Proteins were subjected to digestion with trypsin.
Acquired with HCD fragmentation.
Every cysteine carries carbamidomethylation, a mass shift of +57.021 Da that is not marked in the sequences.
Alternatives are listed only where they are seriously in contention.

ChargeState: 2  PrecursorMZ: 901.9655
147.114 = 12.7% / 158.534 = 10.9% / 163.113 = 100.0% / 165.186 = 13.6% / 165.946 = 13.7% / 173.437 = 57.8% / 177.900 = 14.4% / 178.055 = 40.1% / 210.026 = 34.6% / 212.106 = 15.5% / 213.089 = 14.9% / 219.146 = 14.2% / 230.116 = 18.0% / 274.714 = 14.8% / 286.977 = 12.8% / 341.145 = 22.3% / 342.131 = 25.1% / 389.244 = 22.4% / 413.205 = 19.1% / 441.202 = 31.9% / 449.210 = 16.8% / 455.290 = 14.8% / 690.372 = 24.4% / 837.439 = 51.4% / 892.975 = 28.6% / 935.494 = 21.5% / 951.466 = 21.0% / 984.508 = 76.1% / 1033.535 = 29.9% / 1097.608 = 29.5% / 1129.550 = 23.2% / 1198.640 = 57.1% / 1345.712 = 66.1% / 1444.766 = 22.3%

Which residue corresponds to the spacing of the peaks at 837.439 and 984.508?
The difference is 147.069, which corresponds to phenylalanine (F), residue mass 147.068.

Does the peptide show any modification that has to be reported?
Modifications to report: none.

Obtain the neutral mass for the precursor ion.
Neutral mass = 2 × (m/z − 1.00728) = 1801.916 Da.

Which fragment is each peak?
y1 +K at 147.114; y3 +LE at 389.244; y6 +SDV at 690.372; y7 +F at 837.439; y8 +F at 984.508; y9 +L at 1097.608; y10 +T at 1198.640; y11 +F at 1345.712; y12 +V at 1444.766; b2 +QT at 230.116; b2-H2O at 212.106; b2-NH3 at 213.089; b3-H2O at 341.145; b3-NH3 at 342.131; b4-NH3 at 441.202; precursor-H2O++ at 892.975

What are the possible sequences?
{"QTEVFTLFFSDVLEK": "secure, 99%"}

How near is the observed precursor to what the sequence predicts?
The calculated m/z equals 901.9642; accordingly, the error equals +1.5 ppm.

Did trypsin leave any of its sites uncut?
There are none.

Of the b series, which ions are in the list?
b2.

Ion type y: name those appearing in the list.
y1, y3, y6, y7, y8, y9, y10, y11 and y12.